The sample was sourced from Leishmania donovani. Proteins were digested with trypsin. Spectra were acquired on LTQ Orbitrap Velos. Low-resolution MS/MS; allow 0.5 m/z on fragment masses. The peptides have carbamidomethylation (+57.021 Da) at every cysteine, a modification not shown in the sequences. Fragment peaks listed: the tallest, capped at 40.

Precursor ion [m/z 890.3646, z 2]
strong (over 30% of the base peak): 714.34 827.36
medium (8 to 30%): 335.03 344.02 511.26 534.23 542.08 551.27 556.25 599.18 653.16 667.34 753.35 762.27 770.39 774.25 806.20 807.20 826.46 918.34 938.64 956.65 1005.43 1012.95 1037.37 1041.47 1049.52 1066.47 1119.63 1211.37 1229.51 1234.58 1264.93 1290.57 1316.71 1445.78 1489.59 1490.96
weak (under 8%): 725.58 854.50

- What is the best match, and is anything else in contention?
    TSEGGNDYEIYTDCR	99%

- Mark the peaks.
  551.27: y4+; 714.34: y5+; 827.36: y6+; 1119.63: y8+; 1234.58: y9+; 1066.47: b10+; 1229.51: b11+; 534.23: y4-NH3+; 1049.52: b10-NH3+

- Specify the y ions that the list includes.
  y4, y5, y6, y8 and y9.

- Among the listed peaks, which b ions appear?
  b10 and b11.